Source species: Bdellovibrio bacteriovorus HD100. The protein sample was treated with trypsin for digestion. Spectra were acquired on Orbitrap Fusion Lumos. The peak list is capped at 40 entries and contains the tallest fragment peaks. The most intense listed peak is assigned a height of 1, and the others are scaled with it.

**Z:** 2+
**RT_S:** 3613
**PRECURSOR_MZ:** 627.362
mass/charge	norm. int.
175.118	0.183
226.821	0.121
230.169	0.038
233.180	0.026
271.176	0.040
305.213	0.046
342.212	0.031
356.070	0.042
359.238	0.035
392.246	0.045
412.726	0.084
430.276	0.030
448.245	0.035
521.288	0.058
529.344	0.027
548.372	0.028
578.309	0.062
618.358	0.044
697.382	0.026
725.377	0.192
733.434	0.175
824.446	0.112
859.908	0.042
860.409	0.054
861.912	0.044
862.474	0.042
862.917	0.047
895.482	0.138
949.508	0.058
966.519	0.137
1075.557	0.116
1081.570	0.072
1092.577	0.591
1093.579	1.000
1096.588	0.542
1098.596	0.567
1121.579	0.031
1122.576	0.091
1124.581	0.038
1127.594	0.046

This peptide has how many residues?
Residue count: 9.

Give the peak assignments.
y1 at 175.118; y3 at 359.238; y4 at 430.276; y5 at 529.344; y7 at 733.434; y8 at 862.474; b1 at 392.246; b2 at 521.288; b3 at 578.309; b4 at 725.377; b5 at 824.446; b6 at 895.482; b7 at 966.519; y2-NH3 at 271.176; y3-NH3 at 342.212; a4 at 697.382; prec-H2O++ at 618.358; whole tag at 305.213

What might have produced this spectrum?
(+304.21)-SEGFVAAIR - high, 99%

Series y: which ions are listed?
y1, y3, y4, y5, y7 and y8.

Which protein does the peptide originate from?
Fimbrial assembly protein (pilP, Q6MPI7), residues 192 to 200.